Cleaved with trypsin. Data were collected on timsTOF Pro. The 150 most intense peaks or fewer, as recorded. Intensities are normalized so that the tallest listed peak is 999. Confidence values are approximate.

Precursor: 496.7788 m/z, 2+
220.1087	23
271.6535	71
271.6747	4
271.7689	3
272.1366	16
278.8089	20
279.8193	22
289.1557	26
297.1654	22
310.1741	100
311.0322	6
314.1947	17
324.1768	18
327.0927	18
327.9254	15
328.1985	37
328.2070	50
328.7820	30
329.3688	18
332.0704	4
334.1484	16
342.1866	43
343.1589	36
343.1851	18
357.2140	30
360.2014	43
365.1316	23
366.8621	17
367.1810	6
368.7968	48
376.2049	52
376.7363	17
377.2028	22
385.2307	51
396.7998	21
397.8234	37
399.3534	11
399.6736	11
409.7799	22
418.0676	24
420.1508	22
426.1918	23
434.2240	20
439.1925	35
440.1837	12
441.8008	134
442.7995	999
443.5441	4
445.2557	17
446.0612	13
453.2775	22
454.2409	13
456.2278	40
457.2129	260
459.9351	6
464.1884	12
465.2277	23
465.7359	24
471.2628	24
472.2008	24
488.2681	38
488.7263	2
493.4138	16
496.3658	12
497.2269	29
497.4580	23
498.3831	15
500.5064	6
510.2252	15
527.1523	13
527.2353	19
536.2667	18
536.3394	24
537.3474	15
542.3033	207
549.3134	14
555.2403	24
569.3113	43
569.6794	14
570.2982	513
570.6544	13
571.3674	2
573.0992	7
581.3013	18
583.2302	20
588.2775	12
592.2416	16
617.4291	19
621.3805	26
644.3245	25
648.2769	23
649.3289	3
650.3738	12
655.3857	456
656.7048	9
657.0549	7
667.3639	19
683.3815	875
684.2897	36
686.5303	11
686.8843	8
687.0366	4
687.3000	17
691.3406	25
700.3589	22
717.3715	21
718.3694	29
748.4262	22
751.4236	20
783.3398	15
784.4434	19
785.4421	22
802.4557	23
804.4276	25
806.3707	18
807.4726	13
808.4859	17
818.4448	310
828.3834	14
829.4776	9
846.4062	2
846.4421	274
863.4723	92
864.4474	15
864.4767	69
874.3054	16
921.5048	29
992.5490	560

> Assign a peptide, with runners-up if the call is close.
ANRDLIYK
Probability correct: 0.99

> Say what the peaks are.
683.3815: b6; 992.5490: precursor; 570.2982: b5; 655.3857: a6; 818.4448: a7; 846.4421: b7; 457.2129: b4; 542.3033: a5; 310.1741: y2; 342.1866: b3; 488.2681: precursor-NH3++; 921.5048: y7; 536.3394: y4; 220.1087: b4-H2O++; 324.1768: b3-H2O; 314.1947: a3; 537.3474: y4 isotope; 807.4726: y6; 440.1837: b4-NH3

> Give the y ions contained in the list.
y2, y4, y6 and y7.

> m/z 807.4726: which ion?
The m/z 807.4726 peak is y6, meaning the last 6 residues (RDLIYK), charge 1+.